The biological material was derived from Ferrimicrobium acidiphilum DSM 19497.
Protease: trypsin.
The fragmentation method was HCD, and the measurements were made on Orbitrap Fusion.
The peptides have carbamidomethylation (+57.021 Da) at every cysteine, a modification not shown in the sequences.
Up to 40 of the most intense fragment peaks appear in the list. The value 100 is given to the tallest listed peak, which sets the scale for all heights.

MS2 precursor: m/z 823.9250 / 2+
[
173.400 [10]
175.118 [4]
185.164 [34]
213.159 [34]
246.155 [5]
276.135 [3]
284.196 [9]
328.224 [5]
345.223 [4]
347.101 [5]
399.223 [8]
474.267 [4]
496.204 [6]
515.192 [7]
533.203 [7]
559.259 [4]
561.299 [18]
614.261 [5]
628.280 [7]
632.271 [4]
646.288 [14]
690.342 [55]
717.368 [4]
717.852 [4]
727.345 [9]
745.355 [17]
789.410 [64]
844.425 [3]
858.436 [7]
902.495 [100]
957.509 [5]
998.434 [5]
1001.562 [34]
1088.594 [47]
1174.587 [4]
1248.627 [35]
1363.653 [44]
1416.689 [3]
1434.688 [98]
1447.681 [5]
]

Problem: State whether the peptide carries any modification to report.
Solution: No, there is none to report.

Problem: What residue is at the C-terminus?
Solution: Arginine (R).

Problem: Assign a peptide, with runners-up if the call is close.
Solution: IVADCSVLVESEVAR
ID confidence: almost certain

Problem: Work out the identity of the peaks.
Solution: y(1) 175.118, y(2) 246.155, y(3) 345.223, y(4) 474.267, y(5) 561.299, y(6) 690.342, y(7) 789.410, y(8) 902.495, y(9) 1001.562, y(10) 1088.594, y(11) 1248.627, y(12) 1363.653, y(13) 1434.688, y(13)++ 717.852, b(2) 213.159, b(3) 284.196, b(4) 399.223, b(5) 559.259, b(6) 646.288, b(7) 745.355, b(8) 858.436, b(9) 957.509, y(13)-H2O 1416.689, b(6)-H2O 628.280, b(7)-H2O 727.345, a(2) 185.164, internal ADC 347.101

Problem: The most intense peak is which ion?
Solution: At m/z 902.495: y(8), corresponding to the last 8 residues (LVESEVAR), charge 1+.